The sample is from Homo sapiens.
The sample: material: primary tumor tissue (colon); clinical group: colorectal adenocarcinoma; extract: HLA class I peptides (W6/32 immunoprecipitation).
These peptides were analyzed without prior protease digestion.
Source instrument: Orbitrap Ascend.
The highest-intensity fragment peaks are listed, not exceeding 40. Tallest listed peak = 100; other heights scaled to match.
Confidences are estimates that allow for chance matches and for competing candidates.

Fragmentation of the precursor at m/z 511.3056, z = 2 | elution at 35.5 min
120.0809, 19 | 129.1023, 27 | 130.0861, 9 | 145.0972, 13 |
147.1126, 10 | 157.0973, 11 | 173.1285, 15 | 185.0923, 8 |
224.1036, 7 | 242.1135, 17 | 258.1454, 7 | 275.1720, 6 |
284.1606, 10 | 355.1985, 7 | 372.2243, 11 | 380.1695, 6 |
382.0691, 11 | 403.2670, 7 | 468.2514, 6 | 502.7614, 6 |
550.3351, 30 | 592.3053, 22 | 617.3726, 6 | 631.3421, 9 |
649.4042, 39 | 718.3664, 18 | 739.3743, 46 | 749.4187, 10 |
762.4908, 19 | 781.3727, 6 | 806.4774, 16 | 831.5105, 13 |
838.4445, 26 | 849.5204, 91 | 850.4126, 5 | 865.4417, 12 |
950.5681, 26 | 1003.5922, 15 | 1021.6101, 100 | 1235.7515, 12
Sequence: ATSLVFKQK
Reliability: confident, 99%
Lower-ranked matches: none close
Modified residues: none; Chemical formula: C47H80N12O13; Theoretical neutral mass: 1020.5968 Da; Measured neutral mass: 1020.597 Da; Stretches of unproven order: none
Fragment ions: 120.0809 [imm F] | 129.1023 [y1-H2O] | 130.0861 [y1-NH3] | 145.0972 [a2] | 147.1126 [y1] | 242.1135 [b3-H2O] | 258.1454 [y2-NH3] | 275.1720 [y2] | 355.1985 [b4-H2O] | 403.2670 [y3] | 550.3351 [y4] | 649.4042 [y5] | 762.4908 [y6] | 831.5105 [y7-H2O] | 849.5204 [y7] | 950.5681 [y8] | 1021.6101 [prec]